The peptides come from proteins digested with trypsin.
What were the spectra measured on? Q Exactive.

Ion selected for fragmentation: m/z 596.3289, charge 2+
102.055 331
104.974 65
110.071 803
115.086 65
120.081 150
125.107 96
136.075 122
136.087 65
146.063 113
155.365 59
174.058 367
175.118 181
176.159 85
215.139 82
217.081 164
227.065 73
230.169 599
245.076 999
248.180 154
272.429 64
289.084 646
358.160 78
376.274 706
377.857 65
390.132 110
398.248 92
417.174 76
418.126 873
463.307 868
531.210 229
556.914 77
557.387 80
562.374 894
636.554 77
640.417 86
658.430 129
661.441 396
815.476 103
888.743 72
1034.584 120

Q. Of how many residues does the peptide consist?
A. A total of 8 residues.

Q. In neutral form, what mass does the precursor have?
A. With 1.00728 as the proton mass, (m/z − 1.00728) × 2 = 1190.643 Da.

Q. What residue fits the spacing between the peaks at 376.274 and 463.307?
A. The residue matching the gap of 87.033 is serine (S), residue mass 87.032.

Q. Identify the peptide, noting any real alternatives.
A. [Acetyl]-MDELVVSK[TMT6plex]
Conf.: 99%

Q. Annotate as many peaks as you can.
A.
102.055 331 immonium E
104.974 65 ?
110.071 803 ?
115.086 65 ?
120.081 150 ?
125.107 96 ?
136.075 122 ?
136.087 65 ?
146.063 113 a1
155.365 59 ?
174.058 367 b1
175.118 181 ?
176.159 85 ?
215.139 82 ?
217.081 164 internal-DE-CO
227.065 73 internal-DE-H2O
230.169 599 cleaved tag
245.076 999 internal-DE
248.180 154 ?
272.429 64 ?
289.084 646 b2
358.160 78 internal-DEL
376.274 706 y1
377.857 65 ?
390.132 110 a3
398.248 92 ?
417.174 76 ?
418.126 873 b3
463.307 868 y2
531.210 229 b4
556.914 77 ?
557.387 80 ?
562.374 894 y3
636.554 77 ?
640.417 86 ?
658.430 129 ?
661.441 396 y4
815.476 103 ?
888.743 72 ?
1034.584 120 ?